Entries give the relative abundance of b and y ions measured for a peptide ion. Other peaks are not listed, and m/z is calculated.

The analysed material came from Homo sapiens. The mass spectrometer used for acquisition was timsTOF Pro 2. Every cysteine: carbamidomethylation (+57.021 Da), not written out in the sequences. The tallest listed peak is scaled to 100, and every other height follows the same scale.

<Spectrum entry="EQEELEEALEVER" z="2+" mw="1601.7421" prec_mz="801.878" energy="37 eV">
<mzs>387.1510 403.2299 516.1936 629.2777 645.3566 845.4363 974.4789 1087.5630</mzs>
<intensities>87 100 20 55 45 42 51 36</intensities>
<assignment>"b3" "y3" "b4" "b5" "y5" "y7" "y8" "y9"</assignment>
</Spectrum>

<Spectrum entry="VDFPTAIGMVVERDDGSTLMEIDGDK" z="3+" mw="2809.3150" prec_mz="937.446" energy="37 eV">
<mzs>215.1026 319.1612 362.1711 459.2238 547.2722 560.2715 631.3086 676.3148 744.3926 801.4141 807.3553 840.8727 851.9089 890.4069 932.4546 939.9411 1005.4614 1033.9720 1090.5142 1126.0327 1176.5565 1225.0829 1298.6171 1356.1306</mzs>
<intensities>54 80 50 40 44 76 50 45 21 25 27 65 60 70 52 100 89 74 60 38 10 72 93 76</intensities>
<assignment>"b2" "y3" "b3" "b4" "y5" "b5" "b6" "y6" "b7" "b8" "y7" "y15++" "b16++" "y16++" "b9" "y17++" "y18++" "y19++" "y20++" "y21++" "y22++" "y23++" "y24++" "y25++"</assignment>
</Spectrum>

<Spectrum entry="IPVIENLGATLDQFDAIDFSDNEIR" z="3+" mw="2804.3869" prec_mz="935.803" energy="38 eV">
<mzs>288.2030 310.2125 423.2966 531.2885 590.2856 646.3155 666.3821 721.3333 733.3475 779.4662 836.4876 880.4159 899.4182 907.5247 995.4429 1008.5724 1108.5270 1121.6565 1127.5348 1179.5641 1236.6835 1294.5909 1364.7421 1441.6594</mzs>
<intensities>69 84 28 78 53 28 51 81 78 76 43 58 58 29 100 47 84 28 42 33 61 11 48 31</intensities>
<assignment>"y2" "b3" "b4" "y4" "y10++" "y5" "b6" "y12++" "y6" "b7" "b8" "y7" "y15++" "b9" "y8" "b10" "y9" "b11" "y20++" "y10" "b12" "y11" "b13" "y12"</assignment>
</Spectrum>

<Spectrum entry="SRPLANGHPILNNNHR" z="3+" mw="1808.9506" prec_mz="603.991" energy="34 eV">
<mzs>312.1779 384.1990 417.2225 426.2208 454.2773 465.7488 489.2674 525.3143 540.2637 586.3076 635.8544 639.3573 643.3290 654.3066 696.3787 749.8973 767.3907 783.9160 818.4268 833.4377 880.4748 930.4904 977.5275 1114.5864 1171.6079</mzs>
<intensities>29 24 46 15 17 26 24 20 11 23 27 11 27 25 100 14 17 19 48 46 16 16 20 17 12</intensities>
<assignment>"y2" "y6++" "b8++" "y3" "b4" "b9++" "y8++" "b5" "y4" "y10++" "b12++" "b6" "y11++" "y5" "b7" "b14++" "y6" "y14++" "b15++" "b8" "y7" "b9" "y8" "y9" "y10"</assignment>
</Spectrum>

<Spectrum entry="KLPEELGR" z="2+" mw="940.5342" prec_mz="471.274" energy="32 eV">
<mzs>232.1404 242.1863 345.2245 474.2671 603.3097 700.3624 813.4465</mzs>
<intensities>42 23 13 49 81 100 46</intensities>
<assignment>"y2" "b2" "y3" "y4" "y5" "y6" "y7"</assignment>
</Spectrum>